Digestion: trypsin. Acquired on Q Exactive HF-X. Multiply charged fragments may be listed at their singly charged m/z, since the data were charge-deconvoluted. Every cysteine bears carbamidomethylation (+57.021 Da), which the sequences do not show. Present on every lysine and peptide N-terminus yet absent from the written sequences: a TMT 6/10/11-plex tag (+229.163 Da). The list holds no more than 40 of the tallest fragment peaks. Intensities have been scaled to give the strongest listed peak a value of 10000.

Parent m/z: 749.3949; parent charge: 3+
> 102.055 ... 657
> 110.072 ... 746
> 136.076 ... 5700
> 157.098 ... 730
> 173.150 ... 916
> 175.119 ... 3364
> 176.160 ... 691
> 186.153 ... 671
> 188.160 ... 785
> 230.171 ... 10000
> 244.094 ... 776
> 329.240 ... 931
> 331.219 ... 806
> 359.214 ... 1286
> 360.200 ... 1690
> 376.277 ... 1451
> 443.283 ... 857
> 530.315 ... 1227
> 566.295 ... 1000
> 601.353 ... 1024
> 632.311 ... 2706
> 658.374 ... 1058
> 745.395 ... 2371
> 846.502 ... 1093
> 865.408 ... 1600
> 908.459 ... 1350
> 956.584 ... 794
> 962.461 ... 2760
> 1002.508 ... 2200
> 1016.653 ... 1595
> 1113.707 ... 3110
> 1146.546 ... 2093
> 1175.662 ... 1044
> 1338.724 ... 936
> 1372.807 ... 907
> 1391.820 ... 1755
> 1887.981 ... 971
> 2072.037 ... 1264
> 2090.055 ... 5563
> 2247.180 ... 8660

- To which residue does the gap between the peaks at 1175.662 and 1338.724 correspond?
  It works out to 163.062, which fits tyrosine (Y) (residue mass 163.063).

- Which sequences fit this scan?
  {"ESGELYYSIEKEGQR": 0.99}

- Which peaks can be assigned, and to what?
  - whole tag, 230.171
- immonium Y, 136.076
- y1, 175.119
- b4, 632.311
- b5, 745.395
- y3, 360.200
- b6, 908.459
- b1, 359.214
- y5, 846.502
- y8, 1175.662
- y14, 1887.981
- y9, 1338.724
- a1, 331.219
- immonium E, 102.055

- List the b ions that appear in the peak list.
  b1, b4, b5 and b6.

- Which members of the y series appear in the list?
  y1, y3, y5, y8, y9 and y14.

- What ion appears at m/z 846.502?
  At m/z 846.502 the ion is y5, which denotes the last 5 residues (KEGQR), charge 1+.